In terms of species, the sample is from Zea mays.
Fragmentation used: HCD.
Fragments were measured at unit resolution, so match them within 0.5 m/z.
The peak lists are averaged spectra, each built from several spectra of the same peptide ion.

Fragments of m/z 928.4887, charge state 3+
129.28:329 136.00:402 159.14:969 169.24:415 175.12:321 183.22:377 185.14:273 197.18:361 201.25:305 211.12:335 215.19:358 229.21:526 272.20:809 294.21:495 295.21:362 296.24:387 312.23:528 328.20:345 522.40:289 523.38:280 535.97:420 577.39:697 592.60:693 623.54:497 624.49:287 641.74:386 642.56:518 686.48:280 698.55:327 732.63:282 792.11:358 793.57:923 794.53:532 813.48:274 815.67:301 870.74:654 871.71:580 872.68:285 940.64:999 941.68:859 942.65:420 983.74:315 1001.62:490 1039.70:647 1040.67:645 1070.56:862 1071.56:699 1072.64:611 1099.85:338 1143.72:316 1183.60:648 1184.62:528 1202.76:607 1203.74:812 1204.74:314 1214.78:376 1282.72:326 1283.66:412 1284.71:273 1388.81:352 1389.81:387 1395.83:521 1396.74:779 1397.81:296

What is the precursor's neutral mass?
Applying (m/z − 1.00728) × 3 yields 2782.444 Da.

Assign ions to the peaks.
  175.12 y(1)
  272.20 y(2)
  522.40 y(4)
  623.54 y(5)
  793.57 y(7)
  940.64 y(8)
  1039.70 y(9)
  1202.76 y(10)
  1388.81 y(11)
  1070.56 b(9)
  535.97 b(9)^2
  1183.60 b(10)
  592.60 b(10)^2
  1282.72 b(11)
  1395.83 b(12)
  698.55 b(12)^2
  159.14 Imm-W
  794.53 y(7) isotope
  1071.56 b(9) isotope
  1184.62 b(10) isotope

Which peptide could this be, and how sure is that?
NDRPLEETDIVLWYVFGLTHIPR
ID confidence: near certain